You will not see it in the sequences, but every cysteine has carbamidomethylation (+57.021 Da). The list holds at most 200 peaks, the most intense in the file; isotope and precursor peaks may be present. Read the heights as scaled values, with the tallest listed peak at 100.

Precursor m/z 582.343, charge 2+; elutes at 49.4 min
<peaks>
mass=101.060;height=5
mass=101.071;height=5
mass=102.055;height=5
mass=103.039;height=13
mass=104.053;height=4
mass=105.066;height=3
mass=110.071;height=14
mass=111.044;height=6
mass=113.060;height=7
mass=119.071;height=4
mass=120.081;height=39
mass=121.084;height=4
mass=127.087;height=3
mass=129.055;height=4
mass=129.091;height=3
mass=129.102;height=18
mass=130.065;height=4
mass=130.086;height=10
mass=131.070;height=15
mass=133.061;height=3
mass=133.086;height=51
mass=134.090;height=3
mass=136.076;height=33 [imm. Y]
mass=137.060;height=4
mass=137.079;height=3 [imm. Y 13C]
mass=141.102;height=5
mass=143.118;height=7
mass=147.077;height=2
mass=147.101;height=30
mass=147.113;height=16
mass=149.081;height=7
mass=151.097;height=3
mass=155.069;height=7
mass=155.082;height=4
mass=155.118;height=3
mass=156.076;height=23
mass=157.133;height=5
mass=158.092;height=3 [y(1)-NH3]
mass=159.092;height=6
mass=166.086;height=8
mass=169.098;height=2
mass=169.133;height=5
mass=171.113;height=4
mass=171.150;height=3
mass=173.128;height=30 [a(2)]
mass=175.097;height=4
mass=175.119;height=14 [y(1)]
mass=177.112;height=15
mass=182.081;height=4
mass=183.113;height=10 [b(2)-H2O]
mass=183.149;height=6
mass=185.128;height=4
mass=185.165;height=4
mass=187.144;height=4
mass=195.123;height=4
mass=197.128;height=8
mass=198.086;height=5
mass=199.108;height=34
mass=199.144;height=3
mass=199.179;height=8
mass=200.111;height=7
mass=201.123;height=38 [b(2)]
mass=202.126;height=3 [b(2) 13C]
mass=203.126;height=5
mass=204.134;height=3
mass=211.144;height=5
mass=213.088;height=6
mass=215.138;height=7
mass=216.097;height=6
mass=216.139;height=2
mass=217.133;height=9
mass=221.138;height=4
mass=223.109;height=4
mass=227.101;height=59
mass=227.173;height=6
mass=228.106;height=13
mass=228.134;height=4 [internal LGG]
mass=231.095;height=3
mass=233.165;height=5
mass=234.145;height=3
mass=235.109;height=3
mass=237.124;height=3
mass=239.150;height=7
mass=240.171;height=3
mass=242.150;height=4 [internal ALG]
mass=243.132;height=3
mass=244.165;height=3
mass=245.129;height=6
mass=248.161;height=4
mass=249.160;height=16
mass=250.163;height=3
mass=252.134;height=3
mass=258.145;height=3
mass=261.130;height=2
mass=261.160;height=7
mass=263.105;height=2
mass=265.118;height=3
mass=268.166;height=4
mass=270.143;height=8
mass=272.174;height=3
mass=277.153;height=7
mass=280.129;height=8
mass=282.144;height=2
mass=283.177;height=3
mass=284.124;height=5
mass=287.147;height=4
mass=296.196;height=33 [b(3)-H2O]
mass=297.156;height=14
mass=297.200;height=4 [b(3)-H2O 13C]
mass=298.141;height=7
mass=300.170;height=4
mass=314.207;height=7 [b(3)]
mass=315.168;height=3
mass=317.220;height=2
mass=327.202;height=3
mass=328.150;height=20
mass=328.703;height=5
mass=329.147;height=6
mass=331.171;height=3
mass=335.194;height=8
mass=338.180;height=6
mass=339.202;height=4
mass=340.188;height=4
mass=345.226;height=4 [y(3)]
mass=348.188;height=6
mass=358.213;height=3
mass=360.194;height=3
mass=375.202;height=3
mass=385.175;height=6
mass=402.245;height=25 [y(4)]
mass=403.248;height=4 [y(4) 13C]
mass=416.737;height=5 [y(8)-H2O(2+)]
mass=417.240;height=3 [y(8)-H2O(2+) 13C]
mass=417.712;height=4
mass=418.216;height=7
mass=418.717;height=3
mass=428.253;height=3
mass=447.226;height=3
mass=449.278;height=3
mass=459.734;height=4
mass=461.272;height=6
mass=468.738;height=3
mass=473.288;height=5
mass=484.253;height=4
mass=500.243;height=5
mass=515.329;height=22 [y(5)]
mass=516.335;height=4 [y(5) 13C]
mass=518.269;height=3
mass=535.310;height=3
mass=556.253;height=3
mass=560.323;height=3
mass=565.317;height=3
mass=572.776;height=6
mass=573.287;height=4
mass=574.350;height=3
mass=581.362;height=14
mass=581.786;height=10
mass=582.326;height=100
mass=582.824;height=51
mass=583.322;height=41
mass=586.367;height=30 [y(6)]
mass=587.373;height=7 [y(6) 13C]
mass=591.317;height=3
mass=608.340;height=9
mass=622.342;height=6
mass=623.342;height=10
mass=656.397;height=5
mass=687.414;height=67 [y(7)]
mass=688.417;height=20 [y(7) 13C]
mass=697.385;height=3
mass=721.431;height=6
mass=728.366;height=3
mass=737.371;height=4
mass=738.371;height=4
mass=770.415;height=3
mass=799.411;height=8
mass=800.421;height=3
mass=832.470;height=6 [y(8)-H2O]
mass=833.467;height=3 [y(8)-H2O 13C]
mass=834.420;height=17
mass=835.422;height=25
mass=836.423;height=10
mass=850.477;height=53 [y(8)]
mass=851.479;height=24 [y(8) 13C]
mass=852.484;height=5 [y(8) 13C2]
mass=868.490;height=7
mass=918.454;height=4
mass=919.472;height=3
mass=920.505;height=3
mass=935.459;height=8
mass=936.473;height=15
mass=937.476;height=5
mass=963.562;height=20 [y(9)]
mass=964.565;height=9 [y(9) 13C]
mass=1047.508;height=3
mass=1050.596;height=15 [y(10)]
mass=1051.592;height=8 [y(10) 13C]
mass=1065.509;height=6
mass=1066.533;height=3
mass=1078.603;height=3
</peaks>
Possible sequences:
1. LSLYTALGGIR	99%
Theoretical neutral mass: 1162.6710 Da | Explained intensity: 28% | Cleavages seen: 9 of 10 | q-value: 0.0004 | Observed mass: 1162.671 Da | Order not shown by the fragments: G9-I10

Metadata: Sample: Arabidopsis thaliana. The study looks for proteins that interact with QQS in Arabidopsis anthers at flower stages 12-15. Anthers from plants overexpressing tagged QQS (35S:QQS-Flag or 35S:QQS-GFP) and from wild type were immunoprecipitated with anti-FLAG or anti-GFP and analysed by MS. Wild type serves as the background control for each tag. Sample details: material: anthers; time: flower stage 12-15; genotype: QQS overexpression (35S:QQS-GFP); extract: anti-GFP immunoprecipitation. Proteolysis: trypsin. Acquired on LTQ with HCD.